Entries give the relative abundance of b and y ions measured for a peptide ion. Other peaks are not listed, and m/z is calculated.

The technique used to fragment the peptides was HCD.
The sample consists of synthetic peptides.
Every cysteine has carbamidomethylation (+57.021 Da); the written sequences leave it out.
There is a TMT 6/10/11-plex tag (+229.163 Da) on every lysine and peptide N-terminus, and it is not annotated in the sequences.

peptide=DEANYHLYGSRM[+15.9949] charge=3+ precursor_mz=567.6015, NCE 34
659.320=999 "b4" | 822.383=709 "b5" | 480.225=490 "b6^2" | 629.271=330 "y5" |
545.277=230 "b3" | 742.355=210 "y6" | 474.240=180 "b2" | 536.767=140 "b7^2" |
345.197=130 "b1" | 440.211=70 "y7^2" | 618.298=40 "b8^2" | 166.053=30 "y1" |
879.414=30 "y7" | 521.742=20 "y8^2" | 646.809=20 "b9^2" | 690.325=20 "b10^2" |
959.442=20 "b6" | 409.186=10 "y3"

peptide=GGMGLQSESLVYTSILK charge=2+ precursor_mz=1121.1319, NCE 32
376.276=999 "y1" | 344.213=959 "b2" | 489.360=330 "y2" | 953.587=300 "y6" |
773.418=280 "b6" | 1288.677=280 "b11" | 1189.608=250 "b10" | 645.359=240 "b5" |
989.492=210 "b8" | 1076.524=210 "b9" | 532.275=190 "b4" | 689.476=190 "y4" |
790.524=180 "y5" | 1052.655=130 "y7" | 475.254=120 "b3" | 602.444=110 "y3" |
860.450=100 "b7" | 1451.740=90 "b12" | 1468.846=80 "y11" | 1252.771=70 "y9" |
1639.820=70 "b14" | 287.192=60 "b1" | 1165.739=50 "y8" | 1381.814=40 "y10" |
1552.788=40 "b13" | 1596.905=40 "y12" | 1865.988=40 "b16" | 1752.904=20 "b15" |
855.498=10 "y13^2"

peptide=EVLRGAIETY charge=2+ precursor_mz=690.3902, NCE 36
549.329=999 "b8^2" | 182.081=395 "y1" | 283.129=360 "y2" | 359.213=360 "b1" |
458.281=349 "b2" | 599.853=325 "b9^2" | 571.365=314 "b3" | 1021.568=314 "y9" |
428.266=197 "b6^2" | 484.808=186 "b7^2" | 1097.652=151 "b8" | 922.499=116 "y8" |
855.525=93 "b6" | 392.748=81 "b5^2" | 809.415=70 "y7" | 968.609=70 "b7" |
727.466=35 "b4" | 784.488=35 "b5" | 412.171=12 "y3" | 1198.699=12 "b9"

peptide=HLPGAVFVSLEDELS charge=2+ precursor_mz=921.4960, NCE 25
812.433=999 "b13^2" | 747.911=380 "b12^2" | 868.975=260 "b14^2" | 690.398=190 "b11^2" |
1050.630=180 "b8" | 480.313=120 "b2" | 525.819=110 "b8^2" | 804.493=100 "b6" |
476.284=90 "b7^2" | 569.335=90 "b9^2" | 951.561=70 "b7" | 367.229=30 "b1" |
792.362=30 "y7" | 1137.662=30 "b9" | 1250.746=30 "b10" | 219.134=20 "y2" |
592.246=20 "y5" | 625.877=20 "b10^2" | 1379.788=20 "b11" | 705.330=10 "y6" |
1038.499=10 "y9" | 1362.679=10 "y13"

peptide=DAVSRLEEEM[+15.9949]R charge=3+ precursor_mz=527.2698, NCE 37
629.827=999 "b9^2" | 565.306=450 "b8^2" | 515.303=410 "b3" | 175.119=350 "y1" |
416.234=330 "b2" | 500.785=260 "b7^2" | 345.197=250 "b1" | 379.722=250 "b5^2" |
322.154=150 "y2" | 602.335=110 "b4" | 703.345=70 "b10^2" | 580.240=60 "y4" |
618.306=50 "y10^2" | 436.264=30 "b6^2" | 451.197=30 "y3" | 709.282=30 "y5" |
822.366=30 "y6" | 533.253=10 "y8^2"